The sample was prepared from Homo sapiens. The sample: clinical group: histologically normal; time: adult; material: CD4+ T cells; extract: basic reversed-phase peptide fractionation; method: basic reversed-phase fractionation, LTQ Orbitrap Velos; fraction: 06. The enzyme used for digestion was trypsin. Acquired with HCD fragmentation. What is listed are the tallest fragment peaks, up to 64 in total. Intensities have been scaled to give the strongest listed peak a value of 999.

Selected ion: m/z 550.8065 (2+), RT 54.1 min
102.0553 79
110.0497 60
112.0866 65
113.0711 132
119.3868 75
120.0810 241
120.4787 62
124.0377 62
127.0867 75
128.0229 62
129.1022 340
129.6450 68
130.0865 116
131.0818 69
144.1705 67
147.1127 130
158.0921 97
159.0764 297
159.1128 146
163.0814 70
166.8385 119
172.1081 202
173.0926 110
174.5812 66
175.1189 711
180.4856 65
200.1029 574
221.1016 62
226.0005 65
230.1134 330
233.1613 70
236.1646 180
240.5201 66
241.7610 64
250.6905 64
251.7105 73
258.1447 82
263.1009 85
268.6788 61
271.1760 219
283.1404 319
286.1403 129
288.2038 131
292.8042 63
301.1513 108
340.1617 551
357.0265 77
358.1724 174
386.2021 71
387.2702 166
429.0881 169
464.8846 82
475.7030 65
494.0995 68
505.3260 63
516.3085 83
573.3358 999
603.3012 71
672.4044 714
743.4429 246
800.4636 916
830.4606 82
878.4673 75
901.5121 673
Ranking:
  [Carbamyl]-GVTGAVGEVLR (0.99)
Modified residues: carbamylation on the N-terminus
Molecular formula: C46H81N15O16
Calculated mass: 1099.5986 Da
Error: -0.1 ppm
Matched intensity: 67%
Bond coverage: 8 of 10
Protein match: Autophagy-related protein 2 homolog B (ATG2B, Q96BY7)
Residues: 2023-2033
Organism: Homo sapiens
Measured neutral mass: 1099.598 Da
Residues the ladder does not order: G1-V2, G7-E8
Ion assignments:
- imm E, 102.0553
- imm R-NH3, 112.0866
- TG-CO internal, 131.0818
- y1-NH3, 158.0921
- TG internal, 159.0764
- a2, 172.1081
- y1, 175.1189
- b2, 200.1029
- TGA internal, 230.1134
- VTG internal, 258.1447
- y2-NH3, 271.1760
- b3-H2O, 283.1404
- VGE internal, 286.1403
- y2, 288.2038
- b3, 301.1513
- b4-H2O, 340.1617
- b4, 358.1724
- y3, 387.2702
- y5, 573.3358
- y6, 672.4044
- y7, 743.4429
- y8, 800.4636
- y9, 901.5121